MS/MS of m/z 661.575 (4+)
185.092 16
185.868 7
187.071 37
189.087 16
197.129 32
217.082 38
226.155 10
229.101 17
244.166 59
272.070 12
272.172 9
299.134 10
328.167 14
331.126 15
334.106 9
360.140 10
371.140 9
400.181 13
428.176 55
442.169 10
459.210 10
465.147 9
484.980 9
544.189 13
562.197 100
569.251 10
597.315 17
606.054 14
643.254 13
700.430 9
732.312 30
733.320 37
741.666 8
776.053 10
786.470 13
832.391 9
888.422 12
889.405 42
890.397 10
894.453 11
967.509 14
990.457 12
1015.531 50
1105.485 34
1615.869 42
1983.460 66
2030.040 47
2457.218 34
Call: GEPSNEPSTETNKTQEQSDVKLPK
Estimated confidence: toss-up, 60%
Neutral mass: 2642.271 Da
Labelled peaks:
187.071	b(2)
226.155	y(2)-H2O
244.166	y(2)
299.134	internal PSN
331.126	internal SNE
428.176	internal EPSN
786.470	y(7)
1015.531	y(18)(2+)
1615.869	y(14)
2030.040	y(18)
2457.218	y(22)

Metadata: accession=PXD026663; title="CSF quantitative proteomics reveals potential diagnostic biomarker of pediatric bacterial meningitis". The biological source of the sample is Homo sapiens. Experimental condition: material: cerebrospinal fluid. Peptides were generated by digestion with trypsin. Acquired on Q Exactive. Multiply charged fragments may be listed at their singly charged m/z, since the data were charge-deconvoluted.